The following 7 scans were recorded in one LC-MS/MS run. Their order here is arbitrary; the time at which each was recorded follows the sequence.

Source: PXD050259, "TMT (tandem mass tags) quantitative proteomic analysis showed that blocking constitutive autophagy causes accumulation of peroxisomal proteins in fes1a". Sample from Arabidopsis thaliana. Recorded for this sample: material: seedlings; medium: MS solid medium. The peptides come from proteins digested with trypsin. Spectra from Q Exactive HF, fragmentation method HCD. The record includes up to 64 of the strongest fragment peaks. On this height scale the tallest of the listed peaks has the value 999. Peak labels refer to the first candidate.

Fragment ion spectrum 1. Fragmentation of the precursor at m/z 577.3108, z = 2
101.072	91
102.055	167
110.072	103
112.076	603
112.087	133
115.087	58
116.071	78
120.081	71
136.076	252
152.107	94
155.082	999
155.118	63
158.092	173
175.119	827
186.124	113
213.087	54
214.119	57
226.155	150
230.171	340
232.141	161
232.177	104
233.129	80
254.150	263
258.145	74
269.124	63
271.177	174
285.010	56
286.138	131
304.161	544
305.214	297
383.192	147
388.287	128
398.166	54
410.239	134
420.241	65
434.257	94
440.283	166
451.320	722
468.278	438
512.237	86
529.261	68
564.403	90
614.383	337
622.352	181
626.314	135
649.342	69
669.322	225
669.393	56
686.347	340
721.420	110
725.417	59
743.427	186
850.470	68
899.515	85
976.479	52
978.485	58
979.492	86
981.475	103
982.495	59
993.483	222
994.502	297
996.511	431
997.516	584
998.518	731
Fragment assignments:
| m/z | ion |
|---|---|
| 102.055 | imm(E) |
| 112.087 | imm(R-NH3) |
| 136.076 | imm(Y) |
| 158.092 | y1-NH3 |
| 175.119 | y1 |
| 254.150 | internal PGV |
| 286.138 | internal GVE |
| 304.161 | y2 |
| 305.214 | whole tag |
| 383.192 | internal PGVE |
| 440.283 | a1 |
| 468.278 | b1 |
| 512.237 | internal PGVEE |
| 622.352 | b3 |
| 669.322 | y6-NH3 |
| 686.347 | y6 |
| 721.420 | b4 |
| 850.470 | b5 |
Candidate: (tmtpro)-YPGVEER, 0.98
Eluted at 32.5 min

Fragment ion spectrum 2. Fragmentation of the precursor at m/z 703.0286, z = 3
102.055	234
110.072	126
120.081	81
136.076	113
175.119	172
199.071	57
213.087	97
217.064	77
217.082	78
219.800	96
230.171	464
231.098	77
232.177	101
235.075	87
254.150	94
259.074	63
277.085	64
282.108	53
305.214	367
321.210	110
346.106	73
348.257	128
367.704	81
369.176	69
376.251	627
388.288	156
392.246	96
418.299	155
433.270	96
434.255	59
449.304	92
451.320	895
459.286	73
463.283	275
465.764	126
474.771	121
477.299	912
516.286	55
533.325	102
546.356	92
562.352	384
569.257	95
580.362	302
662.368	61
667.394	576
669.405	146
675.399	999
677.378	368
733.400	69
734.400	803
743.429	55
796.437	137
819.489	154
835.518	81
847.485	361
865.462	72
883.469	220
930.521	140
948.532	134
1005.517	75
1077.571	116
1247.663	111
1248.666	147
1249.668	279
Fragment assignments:
| m/z | ion |
|---|---|
| 102.055 | imm(E) |
| 305.214 | whole tag |
| 392.246 | b1 |
| 451.320 | y1 |
| 463.283 | b2 |
| 562.352 | b3 |
| 580.362 | y2 |
| 667.394 | y3 |
| 677.378 | b4 |
| 734.400 | b5 |
| 796.437 | y4 |
| 819.489 | a6 |
| 847.485 | b6 |
| 865.462 | y5-H2O |
| 883.469 | y5 |
| 930.521 | b7-H2O |
| 948.532 | b7 |
| 1077.571 | b8 |
Candidate: (tmtpro)-SAVDGLTEM(ox)SESEK(tmtpro), 0.99
Eluted at 50.0 min

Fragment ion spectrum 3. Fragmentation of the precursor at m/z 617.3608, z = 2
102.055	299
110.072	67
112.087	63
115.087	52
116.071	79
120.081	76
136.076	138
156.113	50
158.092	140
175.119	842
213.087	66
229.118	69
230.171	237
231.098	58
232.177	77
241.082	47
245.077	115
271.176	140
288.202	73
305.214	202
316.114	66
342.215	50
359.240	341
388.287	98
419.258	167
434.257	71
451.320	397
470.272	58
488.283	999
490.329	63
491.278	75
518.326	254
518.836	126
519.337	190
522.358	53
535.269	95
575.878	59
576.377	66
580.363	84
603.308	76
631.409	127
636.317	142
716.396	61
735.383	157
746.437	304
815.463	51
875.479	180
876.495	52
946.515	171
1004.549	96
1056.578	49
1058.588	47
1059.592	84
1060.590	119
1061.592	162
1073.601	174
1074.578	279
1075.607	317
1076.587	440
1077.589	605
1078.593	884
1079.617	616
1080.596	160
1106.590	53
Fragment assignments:
| m/z | ion |
|---|---|
| 102.055 | imm(E) |
| 112.087 | imm(R-NH3) |
| 158.092 | y1-NH3 |
| 175.119 | y1 |
| 271.176 | y2-NH3 |
| 288.202 | y2 |
| 305.214 | whole tag |
| 316.114 | internal DEA |
| 342.215 | y3-NH3 |
| 359.240 | y3 |
| 419.258 | b1 |
| 470.272 | y4-H2O |
| 488.283 | y4 |
| 490.329 | a2 |
| 518.326 | b2 |
| 603.308 | y5 |
| 631.409 | b3 |
| 716.396 | y6 |
| 746.437 | b4 |
| 815.463 | y7 |
| 875.479 | b5 |
| 946.515 | b6 |
| 1059.592 | b7 |
Candidate: (tmtpro)-NVIDEAIR, 0.99
Eluted at 54.3 min

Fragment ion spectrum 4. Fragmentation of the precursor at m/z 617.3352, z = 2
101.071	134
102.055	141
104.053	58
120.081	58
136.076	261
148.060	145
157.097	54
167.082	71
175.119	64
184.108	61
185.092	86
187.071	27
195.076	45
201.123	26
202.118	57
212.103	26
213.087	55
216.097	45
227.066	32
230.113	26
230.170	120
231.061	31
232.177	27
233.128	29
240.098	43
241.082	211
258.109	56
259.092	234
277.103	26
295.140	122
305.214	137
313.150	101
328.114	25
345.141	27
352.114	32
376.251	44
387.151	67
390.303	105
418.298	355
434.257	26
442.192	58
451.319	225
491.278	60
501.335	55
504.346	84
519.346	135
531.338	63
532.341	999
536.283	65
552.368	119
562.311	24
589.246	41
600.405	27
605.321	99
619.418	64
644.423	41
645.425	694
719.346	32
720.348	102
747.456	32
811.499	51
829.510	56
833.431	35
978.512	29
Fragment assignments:
| m/z | ion |
|---|---|
| 101.071 | imm(Q) |
| 102.055 | imm(E) |
| 148.060 | y1 |
| 157.097 | internal PS-CO |
| 167.082 | internal PS-H2O |
| 185.092 | internal PS |
| 216.097 | internal SQ |
| 230.113 | internal QE-CO |
| 240.098 | internal QE-H2O |
| 258.109 | internal QE |
| 259.092 | y2-H2O |
| 277.103 | y2 |
| 295.140 | internal PSQ-H2O |
| 305.214 | whole tag |
| 313.150 | internal PSQ |
| 345.141 | internal SQE |
| 387.151 | y3-H2O |
| 390.303 | a1 |
| 418.298 | b1 |
| 442.192 | internal PSQE |
| 504.346 | a2 |
| 532.341 | b2 |
| 589.246 | y5 |
| 645.425 | b3 |
| 811.499 | b5-H2O |
| 829.510 | b5 |
Candidate: (tmtpro)-LNLPSQEE, 0.98
Eluted at 57.9 min

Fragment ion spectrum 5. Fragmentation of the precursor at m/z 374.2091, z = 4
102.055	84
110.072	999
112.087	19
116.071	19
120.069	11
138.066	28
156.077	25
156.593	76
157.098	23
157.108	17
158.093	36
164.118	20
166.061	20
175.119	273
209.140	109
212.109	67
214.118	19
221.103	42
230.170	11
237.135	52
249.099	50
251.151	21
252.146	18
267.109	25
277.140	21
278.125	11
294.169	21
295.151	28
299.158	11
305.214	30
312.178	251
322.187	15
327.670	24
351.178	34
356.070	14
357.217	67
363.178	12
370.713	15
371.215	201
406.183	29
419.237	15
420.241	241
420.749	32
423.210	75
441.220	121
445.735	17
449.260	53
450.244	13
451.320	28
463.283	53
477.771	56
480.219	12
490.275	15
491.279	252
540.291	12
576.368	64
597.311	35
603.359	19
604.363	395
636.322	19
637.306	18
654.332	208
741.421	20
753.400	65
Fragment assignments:
| m/z | ion |
|---|---|
| 102.055 | imm(E) |
| 110.072 | imm(H) |
| 112.087 | imm(R-NH3) |
| 156.593 | y2 2+ |
| 157.098 | internal VG |
| 157.108 | y1-H2O |
| 158.093 | y1-NH3 |
| 175.119 | y1 |
| 209.140 | internal HV-CO |
| 212.109 | y3-H2O 2+ |
| 214.118 | internal VGG |
| 237.135 | internal HV |
| 249.099 | internal EH-H2O |
| 251.151 | internal LH |
| 267.109 | internal EH |
| 294.169 | y2-H2O |
| 295.151 | y2-NH3 |
| 299.158 | y5 2+ |
| 305.214 | whole tag |
| 312.178 | y2 |
| 322.187 | internal ALH |
| 327.670 | y6 2+ |
| 351.178 | internal HVGG |
| 371.215 | b4 2+ |
| 420.241 | b1 |
| 420.749 | b5 2+ |
| 423.210 | y3-H2O |
| 441.220 | y3 |
| 445.735 | y8 2+ |
| 449.260 | b6 2+ |
| 463.283 | a2 |
| 477.771 | b7 2+ |
| 491.279 | b2 |
| 540.291 | y4 |
| 576.368 | a3 |
| 597.311 | y5 |
| 604.363 | b3 |
| 636.322 | y6-H2O |
| 637.306 | y6-NH3 |
| 654.332 | y6 |
| 741.421 | b4 |
| 753.400 | y7 |
Candidate: (tmtpro)-DALHVGGVEHR, 0.99
Eluted at 28.4 min

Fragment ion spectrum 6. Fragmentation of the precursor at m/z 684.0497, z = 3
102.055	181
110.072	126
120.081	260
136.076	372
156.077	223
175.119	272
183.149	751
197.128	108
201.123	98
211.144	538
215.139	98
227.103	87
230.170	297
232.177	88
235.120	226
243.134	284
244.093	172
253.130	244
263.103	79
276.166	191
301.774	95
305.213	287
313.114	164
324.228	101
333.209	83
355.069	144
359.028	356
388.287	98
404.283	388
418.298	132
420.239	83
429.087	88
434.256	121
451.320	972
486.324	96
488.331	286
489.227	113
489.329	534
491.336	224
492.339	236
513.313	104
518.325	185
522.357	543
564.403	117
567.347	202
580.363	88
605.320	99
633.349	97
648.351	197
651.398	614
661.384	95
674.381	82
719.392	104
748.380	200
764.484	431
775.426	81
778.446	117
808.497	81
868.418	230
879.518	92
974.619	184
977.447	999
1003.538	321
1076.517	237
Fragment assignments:
| m/z | ion |
|---|---|
| 102.055 | imm(E) |
| 305.213 | whole tag |
| 324.228 | internal PII |
| 404.283 | b1 |
| 451.320 | y1 |
| 518.325 | b2 |
| 522.357 | y2 |
| 633.349 | b3 |
| 651.398 | y3 |
| 748.380 | b4 |
| 764.484 | y4 |
| 974.619 | y6 |
| 977.447 | b6 |
| 1076.517 | b7 |
Candidate: (tmtpro)-VNDDNDVPIIEAK(tmtpro), 0.99
Eluted at 64.9 min

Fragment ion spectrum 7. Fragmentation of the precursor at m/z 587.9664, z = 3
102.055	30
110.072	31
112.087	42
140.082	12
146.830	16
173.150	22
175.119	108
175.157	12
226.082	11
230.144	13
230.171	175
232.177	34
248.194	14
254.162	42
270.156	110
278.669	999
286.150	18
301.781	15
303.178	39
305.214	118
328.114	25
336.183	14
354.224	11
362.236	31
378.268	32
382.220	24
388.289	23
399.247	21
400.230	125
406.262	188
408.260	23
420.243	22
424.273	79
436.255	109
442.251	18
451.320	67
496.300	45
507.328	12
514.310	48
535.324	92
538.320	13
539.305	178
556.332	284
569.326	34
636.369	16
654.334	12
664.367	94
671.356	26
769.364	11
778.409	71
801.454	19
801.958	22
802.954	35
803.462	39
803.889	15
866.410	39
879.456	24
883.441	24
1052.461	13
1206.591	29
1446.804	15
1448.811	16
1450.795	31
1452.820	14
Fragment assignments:
| m/z | ion |
|---|---|
| 102.055 | imm(E) |
| 112.087 | imm(R-NH3) |
| 175.119 | y1 |
| 230.144 | y3 2+ |
| 254.162 | internal PR |
| 270.156 | y4-NH3 2+ |
| 278.669 | y4 2+ |
| 286.150 | y2-NH3 |
| 303.178 | y2 |
| 305.214 | whole tag |
| 328.114 | internal PDD |
| 336.183 | y5 2+ |
| 382.220 | internal PRQ |
| 408.260 | a1 |
| 436.255 | b1 |
| 442.251 | y3-NH3 |
| 507.328 | a2 |
| 535.324 | b2 |
| 538.320 | y4-H2O |
| 539.305 | y4-NH3 |
| 556.332 | y4 |
| 636.369 | a3 |
| 654.334 | y5-NH3 |
| 664.367 | b3 |
| 671.356 | y5 |
| 769.364 | y6-NH3 |
| 778.409 | b4 |
| 866.410 | y7-NH3 |
| 879.456 | b5 |
| 883.441 | y7 |
Candidate: (tmtpro)-MVENTPDDPRQR, 0.99
Eluted at 27.6 min